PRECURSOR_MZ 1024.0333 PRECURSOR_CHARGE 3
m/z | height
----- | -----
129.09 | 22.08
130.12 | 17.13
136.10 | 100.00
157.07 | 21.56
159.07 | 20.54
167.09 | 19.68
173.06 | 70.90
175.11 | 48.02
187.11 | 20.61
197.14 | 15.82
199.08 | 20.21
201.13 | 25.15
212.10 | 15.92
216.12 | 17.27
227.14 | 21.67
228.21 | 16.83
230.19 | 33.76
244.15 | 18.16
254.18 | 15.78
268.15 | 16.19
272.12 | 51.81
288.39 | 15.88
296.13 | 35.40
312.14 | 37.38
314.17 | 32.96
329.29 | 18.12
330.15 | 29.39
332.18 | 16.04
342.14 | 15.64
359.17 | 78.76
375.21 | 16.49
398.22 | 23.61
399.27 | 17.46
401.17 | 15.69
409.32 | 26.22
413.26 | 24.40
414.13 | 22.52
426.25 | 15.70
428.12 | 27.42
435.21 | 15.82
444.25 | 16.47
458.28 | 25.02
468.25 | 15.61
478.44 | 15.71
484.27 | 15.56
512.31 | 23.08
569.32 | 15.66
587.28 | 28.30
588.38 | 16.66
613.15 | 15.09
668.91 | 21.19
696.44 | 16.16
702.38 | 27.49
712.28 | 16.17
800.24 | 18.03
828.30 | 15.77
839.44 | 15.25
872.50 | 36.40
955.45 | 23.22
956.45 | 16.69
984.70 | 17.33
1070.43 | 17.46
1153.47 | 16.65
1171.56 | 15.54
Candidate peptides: none found

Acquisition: The sample material stems from Mus musculus. The peptides were measured on Orbitrap Fusion Lumos. The fragment scans are low resolution (about ±0.5 m/z).